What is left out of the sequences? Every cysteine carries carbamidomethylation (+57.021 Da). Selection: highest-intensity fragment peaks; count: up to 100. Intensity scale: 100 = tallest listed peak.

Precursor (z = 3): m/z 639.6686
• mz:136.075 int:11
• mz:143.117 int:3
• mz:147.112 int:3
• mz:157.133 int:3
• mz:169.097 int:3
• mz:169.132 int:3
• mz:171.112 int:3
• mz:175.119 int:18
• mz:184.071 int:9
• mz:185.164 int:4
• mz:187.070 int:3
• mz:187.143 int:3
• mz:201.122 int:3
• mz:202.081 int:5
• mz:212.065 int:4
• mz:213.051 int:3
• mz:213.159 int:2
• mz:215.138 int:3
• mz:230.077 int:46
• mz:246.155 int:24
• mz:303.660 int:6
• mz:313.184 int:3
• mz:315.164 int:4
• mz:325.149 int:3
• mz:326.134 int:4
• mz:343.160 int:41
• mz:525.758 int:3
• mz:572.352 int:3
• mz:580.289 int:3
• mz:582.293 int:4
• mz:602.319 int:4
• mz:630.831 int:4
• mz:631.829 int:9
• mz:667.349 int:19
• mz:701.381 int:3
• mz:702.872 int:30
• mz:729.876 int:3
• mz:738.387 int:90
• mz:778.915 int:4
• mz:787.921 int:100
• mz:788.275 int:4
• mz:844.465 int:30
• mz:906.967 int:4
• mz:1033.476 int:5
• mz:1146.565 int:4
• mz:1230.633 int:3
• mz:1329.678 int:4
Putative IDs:
1) NDIVAAAVLSGNRNFEAR | 50%
2) NDLVAAAVLSGNRNFEAR | 50%
The sequence fits with Ile and with Leu.
Identified fragments for the leading candidate:
y1: 175.119
y2: 246.155
y9 2+: 525.758
y10 2+: 582.293
y11 2+: 631.829
y12 2+: 667.349
y13 2+: 702.872
y14 2+: 738.387
y15 2+: 787.921
y16 2+: 844.465
b2: 230.077
b3: 343.160
y9-NH3: 1033.476
y10-NH3: 1146.565
y14-NH3 2+: 729.876
y15-H2O 2+: 778.915
b2-H2O: 212.065
b2-NH3: 213.051
b3-H2O: 325.149
b3-NH3: 326.134
a2: 202.081
a3: 315.164
internal-VA-CO: 143.117
internal-VA: 171.112
internal-IV-CO: 185.164
internal-LS: 201.122
internal-IV: 213.159
internal-VAAA: 313.184

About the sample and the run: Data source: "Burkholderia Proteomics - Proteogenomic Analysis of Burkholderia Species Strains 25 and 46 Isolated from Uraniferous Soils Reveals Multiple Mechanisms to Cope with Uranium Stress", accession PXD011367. Sample source (organism): Burkholderia sp. H5.7(2011). Experimental condition: strain: SRS-46; genome: SAMN08567954; material: cells; treatment: uranyl nitrate; dose: 1000 µM uranium; time: 1 day; medium: 4 M medium with 0.04% yeast extract. Proteolysis: trypsin. The mass spectrometer was Q Exactive.